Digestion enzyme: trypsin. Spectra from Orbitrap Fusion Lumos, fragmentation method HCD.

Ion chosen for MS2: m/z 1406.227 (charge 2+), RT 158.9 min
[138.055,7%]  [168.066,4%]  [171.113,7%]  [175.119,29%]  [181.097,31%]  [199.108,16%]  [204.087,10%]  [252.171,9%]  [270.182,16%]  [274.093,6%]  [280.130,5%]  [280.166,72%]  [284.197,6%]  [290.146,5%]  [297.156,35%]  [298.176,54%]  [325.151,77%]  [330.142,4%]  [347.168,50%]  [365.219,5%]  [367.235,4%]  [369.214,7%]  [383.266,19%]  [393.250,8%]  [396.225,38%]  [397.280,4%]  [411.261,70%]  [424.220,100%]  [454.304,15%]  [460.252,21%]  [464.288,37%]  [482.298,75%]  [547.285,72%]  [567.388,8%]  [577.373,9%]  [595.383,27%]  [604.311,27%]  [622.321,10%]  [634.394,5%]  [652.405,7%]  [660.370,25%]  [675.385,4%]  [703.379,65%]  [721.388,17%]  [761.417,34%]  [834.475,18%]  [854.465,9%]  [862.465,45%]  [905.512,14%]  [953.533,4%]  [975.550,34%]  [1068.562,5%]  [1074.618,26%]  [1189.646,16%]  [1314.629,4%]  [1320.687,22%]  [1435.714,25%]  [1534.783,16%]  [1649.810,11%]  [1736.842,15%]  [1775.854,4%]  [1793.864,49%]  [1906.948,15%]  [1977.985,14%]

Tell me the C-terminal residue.
It is arginine (R).

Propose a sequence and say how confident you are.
{"(pyro)-QNVVPTVLALGSDVDMDVLTTLSLGDR": "99%"}

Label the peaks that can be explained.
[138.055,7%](?)  [168.066,4%](?)  [171.113,7%](internal LG)  [175.119,29%](y1)  [181.097,31%](internal PT-18)  [199.108,16%](internal PT)  [204.087,10%](?)  [252.171,9%](?)  [270.182,16%](?)  [274.093,6%](?)  [280.130,5%](?)  [280.166,72%](internal VPT-18)  [284.197,6%](internal VLA)  [290.146,5%](y2)  [297.156,35%](a3)  [298.176,54%](internal VPT)  [325.151,77%](b3)  [330.142,4%](y3-17)  [347.168,50%](y3)  [365.219,5%](?)  [367.235,4%](?)  [369.214,7%](?)  [383.266,19%](?)  [393.250,8%](?)  [396.225,38%](a4)  [397.280,4%](internal VLAL)  [411.261,70%](internal PTVL)  [424.220,100%](b4)  [454.304,15%](?)  [460.252,21%](y4)  [464.288,37%](?)  [482.298,75%](internal PTVLA)  [547.285,72%](y5)  [567.388,8%](?)  [577.373,9%](?)  [595.383,27%](internal PTVLAL)  [604.311,27%](b6-18)  [622.321,10%](b6)  [634.394,5%](?)  [652.405,7%](?)  [660.370,25%](y6)  [675.385,4%](?)  [703.379,65%](b7-18)  [721.388,17%](b7)  [761.417,34%](y7)  [834.475,18%](b8)  [854.465,9%](?)  [862.465,45%](y8)  [905.512,14%](b9)  [953.533,4%](?)  [975.550,34%](y9)  [1068.562,5%](?)  [1074.618,26%](y10)  [1189.646,16%](y11)  [1314.629,4%](?)  [1320.687,22%](y12)  [1435.714,25%](y13)  [1534.783,16%](y14)  [1649.810,11%](y15)  [1736.842,15%](y16)  [1775.854,4%](y17-18)  [1793.864,49%](y17)  [1906.948,15%](y18)  [1977.985,14%](y19)

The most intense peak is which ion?
Ion: b4. m/z: 424.220. Corresponds to the first 4 residues (QNVV), charge 1+.